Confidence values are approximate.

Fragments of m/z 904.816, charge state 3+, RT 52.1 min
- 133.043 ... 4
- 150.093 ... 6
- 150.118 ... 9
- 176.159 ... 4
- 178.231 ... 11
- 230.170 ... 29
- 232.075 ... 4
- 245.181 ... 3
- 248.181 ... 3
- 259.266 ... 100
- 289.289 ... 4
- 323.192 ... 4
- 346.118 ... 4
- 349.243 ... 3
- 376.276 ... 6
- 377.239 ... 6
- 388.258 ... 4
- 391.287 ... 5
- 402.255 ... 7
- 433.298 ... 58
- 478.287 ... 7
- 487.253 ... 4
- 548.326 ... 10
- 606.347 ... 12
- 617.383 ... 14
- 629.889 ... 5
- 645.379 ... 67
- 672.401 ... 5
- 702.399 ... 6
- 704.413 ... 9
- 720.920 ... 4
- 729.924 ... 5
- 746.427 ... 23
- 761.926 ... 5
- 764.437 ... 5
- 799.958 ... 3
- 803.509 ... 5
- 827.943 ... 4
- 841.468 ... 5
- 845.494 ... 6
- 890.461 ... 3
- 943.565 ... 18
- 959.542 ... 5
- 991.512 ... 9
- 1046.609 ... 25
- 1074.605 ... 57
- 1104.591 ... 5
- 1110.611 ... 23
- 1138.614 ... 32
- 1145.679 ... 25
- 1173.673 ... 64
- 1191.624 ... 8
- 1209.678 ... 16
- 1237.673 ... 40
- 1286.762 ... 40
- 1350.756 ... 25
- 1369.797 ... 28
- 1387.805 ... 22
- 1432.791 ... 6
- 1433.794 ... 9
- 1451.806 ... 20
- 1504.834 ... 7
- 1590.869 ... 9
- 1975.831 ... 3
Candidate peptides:
  (+229.16)-SK(+229.16)EM(+15.99)GMVITAC(+57.02)ANVTPDGK(+229.16) | 0.70
  (+229.16)-SK(+229.16)EMGM(+15.99)VITAC(+57.02)ANVTPDGK(+229.16) | 0.30
Too few site-determining ions to place the modification firmly.
Protein: Probable NADH-dependent flavin oxidoreductase YqiG (yqiG, P54524); Species: Bacillus subtilis
Fragment assignments (best match): [(376.276, "y1"), (433.298, "y2"), (548.326, "y3"), (645.379, "y4"), (323.192, "y4^2+"), (746.427, "y5"), (845.494, "y6"), (959.542, "y7"), (803.509, "b3"), (402.255, "b3^2+"), (1138.614, "b6"), (1237.673, "b7"), (1350.756, "b8"), (1451.806, "b9"), (761.926, "b10^2+"), (943.565, "b5-CH4SO"), (1074.605, "b6-CH4SO"), (1173.673, "b7-CH4SO"), (1286.762, "b8-CH4SO"), (1387.805, "b9-CH4SO"), (1433.794, "b9-H2O"), (1504.834, "b10-H2O"), (1110.611, "a6"), (1209.678, "a7"), (346.118, "int C(+57.02)AN"), (133.043, "imm C(cam)"), (230.170, "whole tag")]

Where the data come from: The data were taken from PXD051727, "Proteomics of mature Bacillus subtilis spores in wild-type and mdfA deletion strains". Species sampled: Bacillus subtilis PY79. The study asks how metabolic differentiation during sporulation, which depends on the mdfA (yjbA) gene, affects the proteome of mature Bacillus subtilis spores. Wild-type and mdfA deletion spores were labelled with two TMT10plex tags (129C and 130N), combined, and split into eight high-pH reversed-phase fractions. Sample details: strain: PY79; material: mature spores; extract: high pH reversed-phase peptide fraction; fraction: 5. Cleaved with trypsin. Which instrument? Orbitrap Fusion.